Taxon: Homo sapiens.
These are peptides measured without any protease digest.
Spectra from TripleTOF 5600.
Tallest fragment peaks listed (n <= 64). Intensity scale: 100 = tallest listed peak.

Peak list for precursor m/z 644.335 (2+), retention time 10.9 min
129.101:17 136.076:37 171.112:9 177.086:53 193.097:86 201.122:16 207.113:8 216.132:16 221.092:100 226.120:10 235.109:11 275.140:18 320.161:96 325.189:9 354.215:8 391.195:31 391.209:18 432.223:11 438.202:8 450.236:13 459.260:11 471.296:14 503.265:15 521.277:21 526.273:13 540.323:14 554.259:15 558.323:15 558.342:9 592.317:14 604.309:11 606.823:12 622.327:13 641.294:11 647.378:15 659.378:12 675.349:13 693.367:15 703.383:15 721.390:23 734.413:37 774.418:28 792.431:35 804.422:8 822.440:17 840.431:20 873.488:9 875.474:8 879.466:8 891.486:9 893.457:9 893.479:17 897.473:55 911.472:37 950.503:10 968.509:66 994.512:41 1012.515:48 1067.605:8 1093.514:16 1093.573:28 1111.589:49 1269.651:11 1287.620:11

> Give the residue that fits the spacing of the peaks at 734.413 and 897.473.
Taking the difference yields 163.060, in agreement with tyrosine (Y), residue mass 163.063.

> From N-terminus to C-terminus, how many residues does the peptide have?
It has 13 residues.

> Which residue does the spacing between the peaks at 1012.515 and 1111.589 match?
Here the gap is 99.074, a match for valine (V) with its residue mass of 99.068.

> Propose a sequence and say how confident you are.
1. GYVAYSKAATVTG | 0.99

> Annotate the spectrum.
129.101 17 unknown
136.076 37 imm(Y)
171.112 9 VA internal
177.086 53 y2
193.097 86 a2
201.122 16 unknown
207.113 8 AY-CO internal
216.132 16 unknown
221.092 100 b2
226.120 10 unknown
235.109 11 AY internal
275.140 18 unknown
320.161 96 b3
325.189 9 unknown
354.215 8 unknown
391.195 31 b4
391.209 18 unknown
432.223 11 unknown
438.202 8 unknown
450.236 13 AYSK internal
459.260 11 unknown
471.296 14 unknown
503.265 15 unknown
521.277 21 unknown
526.273 13 unknown
540.323 14 unknown
554.259 15 b5
558.323 15 unknown
558.342 9 unknown
592.317 14 unknown
604.309 11 unknown
606.823 12 b12^2
622.327 13 unknown
641.294 11 b6
647.378 15 y7
659.378 12 unknown
675.349 13 unknown
693.367 15 unknown
703.383 15 unknown
721.390 23 unknown
734.413 37 y8
774.418 28 unknown
792.431 35 unknown
804.422 8 unknown
822.440 17 unknown
840.431 20 b8
873.488 9 unknown
875.474 8 unknown
879.466 8 y9-H2O
891.486 9 unknown
893.457 9 b9-H2O
893.479 17 unknown
897.473 55 y9
911.472 37 b9
950.503 10 y10-H2O
968.509 66 y10
994.512 41 b10-H2O
1012.515 48 b10
1067.605 8 unknown
1093.514 16 unknown
1093.573 28 b11-H2O
1111.589 49 b11
1269.651 11 unknown
1287.620 11 unknown

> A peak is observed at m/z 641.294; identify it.
The annotation at m/z 641.294 is b6, which stands for the first 6 residues (GYVAYS), charge 1+.